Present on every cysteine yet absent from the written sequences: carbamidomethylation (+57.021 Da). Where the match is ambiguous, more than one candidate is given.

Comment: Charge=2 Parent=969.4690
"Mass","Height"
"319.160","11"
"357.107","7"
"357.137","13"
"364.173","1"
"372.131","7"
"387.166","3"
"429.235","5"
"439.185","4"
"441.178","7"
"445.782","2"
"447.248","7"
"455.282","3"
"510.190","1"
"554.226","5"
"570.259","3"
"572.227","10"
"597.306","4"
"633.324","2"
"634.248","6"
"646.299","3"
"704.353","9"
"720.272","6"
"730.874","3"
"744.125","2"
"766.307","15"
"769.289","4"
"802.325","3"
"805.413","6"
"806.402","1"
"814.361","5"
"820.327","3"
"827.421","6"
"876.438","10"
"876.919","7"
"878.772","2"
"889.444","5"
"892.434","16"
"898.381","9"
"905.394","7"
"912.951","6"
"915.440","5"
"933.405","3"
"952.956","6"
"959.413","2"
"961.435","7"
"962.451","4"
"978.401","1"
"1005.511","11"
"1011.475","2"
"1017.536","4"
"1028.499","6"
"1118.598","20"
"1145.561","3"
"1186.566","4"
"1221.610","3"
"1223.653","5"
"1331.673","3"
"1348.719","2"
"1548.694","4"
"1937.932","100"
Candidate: DATSSQETLLSTAADKDGK (firm, 99%)
Mods: none | Error: +0.5 ppm | Explained intensity: 33% | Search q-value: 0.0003 | Source protein: Cylicin-2 (Cylc2, A0A571BEE2) | Protein positions: 297-315 | Organism: Mus musculus | Neutral mass: 1936.923 Da
Assigned peaks:
y3 319.160
b4-H2O 357.137
y4-H2O 429.235
y4 447.248
b6-H2O 572.227
y6 633.324
y7 704.353
b8-H2O 802.325
y8 805.413
b8 820.327
y17++ 876.438
y9 892.434
b9 933.405
y10 1005.511
b10-H2O 1028.499
y11 1118.598
y13-NH3 1331.673
y13 1348.719

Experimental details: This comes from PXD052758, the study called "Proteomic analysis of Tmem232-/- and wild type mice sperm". Sampled organism(s): Mus musculus. Proteins were subjected to digestion with trypsin. The experiment used timsTOF Pro as its mass spectrometer. Multiply charged fragments may be listed at their singly charged m/z, since the data were charge-deconvoluted.